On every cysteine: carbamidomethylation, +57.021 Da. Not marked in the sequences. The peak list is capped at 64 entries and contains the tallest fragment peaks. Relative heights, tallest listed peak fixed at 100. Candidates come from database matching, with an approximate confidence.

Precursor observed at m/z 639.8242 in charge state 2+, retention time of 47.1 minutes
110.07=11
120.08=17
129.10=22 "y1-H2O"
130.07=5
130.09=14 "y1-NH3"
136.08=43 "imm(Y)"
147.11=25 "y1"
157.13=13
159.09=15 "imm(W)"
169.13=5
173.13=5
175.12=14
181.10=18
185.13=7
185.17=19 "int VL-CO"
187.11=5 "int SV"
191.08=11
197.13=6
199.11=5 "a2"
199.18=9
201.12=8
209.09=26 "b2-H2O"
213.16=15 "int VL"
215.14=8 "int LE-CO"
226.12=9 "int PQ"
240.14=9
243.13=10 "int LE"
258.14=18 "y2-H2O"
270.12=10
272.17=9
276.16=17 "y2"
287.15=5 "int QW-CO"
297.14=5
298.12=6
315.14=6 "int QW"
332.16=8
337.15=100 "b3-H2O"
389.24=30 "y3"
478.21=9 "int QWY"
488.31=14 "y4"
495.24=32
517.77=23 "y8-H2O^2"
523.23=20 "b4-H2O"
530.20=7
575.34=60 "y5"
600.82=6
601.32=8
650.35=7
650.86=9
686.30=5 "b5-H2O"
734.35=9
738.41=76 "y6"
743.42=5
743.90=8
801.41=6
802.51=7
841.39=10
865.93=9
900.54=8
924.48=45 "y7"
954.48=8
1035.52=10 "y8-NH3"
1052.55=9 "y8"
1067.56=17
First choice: EPQWYSVLEK
Confidence: 0.99
Mods: none | Monoisotopic mass: 1277.6292 Da | Error: +3.6 ppm | Cleavages seen: 8 of 9

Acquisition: Sample organism: Homo sapiens. Acquired with HCD fragmentation.